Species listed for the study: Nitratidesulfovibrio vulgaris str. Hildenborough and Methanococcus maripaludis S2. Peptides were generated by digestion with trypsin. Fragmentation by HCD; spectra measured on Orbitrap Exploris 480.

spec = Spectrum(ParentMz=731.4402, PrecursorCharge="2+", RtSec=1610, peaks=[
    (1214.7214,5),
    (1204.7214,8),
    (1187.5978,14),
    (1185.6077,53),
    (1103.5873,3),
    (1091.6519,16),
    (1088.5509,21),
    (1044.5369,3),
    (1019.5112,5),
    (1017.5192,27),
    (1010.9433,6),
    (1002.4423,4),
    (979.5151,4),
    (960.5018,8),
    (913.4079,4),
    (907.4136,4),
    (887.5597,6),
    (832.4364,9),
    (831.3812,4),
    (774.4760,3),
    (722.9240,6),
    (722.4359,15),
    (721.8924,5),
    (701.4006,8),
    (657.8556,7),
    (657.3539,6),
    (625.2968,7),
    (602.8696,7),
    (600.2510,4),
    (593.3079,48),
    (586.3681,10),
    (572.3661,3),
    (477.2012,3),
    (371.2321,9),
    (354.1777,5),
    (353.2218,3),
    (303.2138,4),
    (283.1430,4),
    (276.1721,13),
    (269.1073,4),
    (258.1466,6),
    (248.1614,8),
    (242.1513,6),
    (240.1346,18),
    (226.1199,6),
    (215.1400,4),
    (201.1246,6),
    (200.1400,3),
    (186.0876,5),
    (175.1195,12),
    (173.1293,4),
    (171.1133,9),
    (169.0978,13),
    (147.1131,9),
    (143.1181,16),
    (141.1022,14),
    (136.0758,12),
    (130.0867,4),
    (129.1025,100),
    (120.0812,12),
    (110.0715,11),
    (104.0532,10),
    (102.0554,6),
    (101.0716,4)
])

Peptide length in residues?
It contains 13 residues.

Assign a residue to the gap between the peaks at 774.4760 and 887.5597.
Observed difference: 113.0837. Matching residue: leucine or isoleucine (L/I). Residue mass: 113.0841.

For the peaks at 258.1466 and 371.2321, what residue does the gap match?
Spacing 113.0855 -> leucine or isoleucine (L/I), residue mass 113.0841.

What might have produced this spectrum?
EKIGFLDKLAVTK, near certain, 99%

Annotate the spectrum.
y1 +K (147.11), y2 +T (248.16), y7 (774.48), y8 +L (887.56), y10 +GF (1091.65), y11^2+ +I (602.87), b2 +EK (258.15), b3 +I (371.23), b11 (1214.72), y1-H2O (129.10), y1-NH3 (130.09), b2-H2O (240.13), b3-H2O (353.22), a1 (102.06), parent-H2O^2+ (722.44), parent-NH3^2+ (722.92), imm. F (120.08)

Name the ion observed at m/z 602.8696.
m/z 602.8696 is labelled y11^2+, which refers to the last 11 residues (IGFLDKLAVTK), charge 2+.